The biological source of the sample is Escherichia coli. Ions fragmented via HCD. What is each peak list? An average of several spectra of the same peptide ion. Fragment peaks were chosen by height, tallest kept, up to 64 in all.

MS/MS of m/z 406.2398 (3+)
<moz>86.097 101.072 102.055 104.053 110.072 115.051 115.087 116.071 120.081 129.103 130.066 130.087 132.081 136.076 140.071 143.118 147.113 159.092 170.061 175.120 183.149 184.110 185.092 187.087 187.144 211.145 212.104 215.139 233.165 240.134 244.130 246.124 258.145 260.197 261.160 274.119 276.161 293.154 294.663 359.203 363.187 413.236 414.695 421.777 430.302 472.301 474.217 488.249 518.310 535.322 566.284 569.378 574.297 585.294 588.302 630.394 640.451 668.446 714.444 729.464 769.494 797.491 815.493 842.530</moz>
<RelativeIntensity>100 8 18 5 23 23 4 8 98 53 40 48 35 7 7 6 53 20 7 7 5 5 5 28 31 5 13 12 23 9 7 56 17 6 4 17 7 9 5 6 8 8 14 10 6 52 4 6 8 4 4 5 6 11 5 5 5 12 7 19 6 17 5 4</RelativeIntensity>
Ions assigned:
147.113	y1+
630.394	y5+
729.464	y6+
421.777	y7++
472.301	y8++
274.119	b2+
488.249	b4+
129.103	y1-H2O+
130.087	y1-NH3+
258.145	y2-H2O+
413.236	b7-NH3++
246.124	a2+
187.144	internal TL-CO
215.139	internal TL
86.097	Imm-L/I
102.055	Imm-E
159.092	Imm-W
Candidate peptides:
1. SWTLVRVVEK, probability 0.99
Molecular formula: C56H93N15O15; Backbone bonds with an ion: 5 of 9; Protein: Small ribosomal subunit protein uS17 (rpsQ, P0AG63)